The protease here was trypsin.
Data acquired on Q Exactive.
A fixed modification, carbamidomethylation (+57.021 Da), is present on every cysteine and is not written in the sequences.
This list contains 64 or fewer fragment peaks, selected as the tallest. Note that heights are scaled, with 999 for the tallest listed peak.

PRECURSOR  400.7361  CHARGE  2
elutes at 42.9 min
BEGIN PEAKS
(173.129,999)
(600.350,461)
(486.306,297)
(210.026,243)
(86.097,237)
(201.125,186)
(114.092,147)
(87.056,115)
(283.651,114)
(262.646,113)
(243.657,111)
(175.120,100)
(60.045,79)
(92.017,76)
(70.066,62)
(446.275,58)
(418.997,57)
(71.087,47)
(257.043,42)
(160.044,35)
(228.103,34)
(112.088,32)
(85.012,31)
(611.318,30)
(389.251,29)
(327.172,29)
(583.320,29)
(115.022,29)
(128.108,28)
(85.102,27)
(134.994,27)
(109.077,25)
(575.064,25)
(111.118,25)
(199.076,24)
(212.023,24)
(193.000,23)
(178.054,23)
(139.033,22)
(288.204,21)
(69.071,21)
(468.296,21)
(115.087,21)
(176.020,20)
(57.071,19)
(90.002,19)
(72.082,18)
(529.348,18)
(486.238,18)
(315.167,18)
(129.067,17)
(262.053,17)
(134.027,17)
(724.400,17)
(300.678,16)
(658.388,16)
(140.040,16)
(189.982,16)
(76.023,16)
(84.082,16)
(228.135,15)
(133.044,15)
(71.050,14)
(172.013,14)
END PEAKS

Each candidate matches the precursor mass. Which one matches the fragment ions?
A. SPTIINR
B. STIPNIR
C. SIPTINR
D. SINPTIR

Answer: D (SINPTIR). In terms of matched b and y ions, the counts are 1 for A, 2 for B, 4 for C and 9 for D.

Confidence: good
Peaks accounted for: 175.120 (y1), 288.204 (y2), 389.251 (y3), 486.306 (y4), 243.657 (y4++), 600.350 (y5), 300.678 (y5++), 201.125 (b2), 315.167 (b3), 468.296 (y4-H2O), 583.320 (y5-NH3), 60.045 (a1), 173.129 (a2), 228.135 (int IN), 70.066 (immonium P), 86.097 (immonium L/I), 87.056 (immonium N), 112.088 (immonium R-NH3)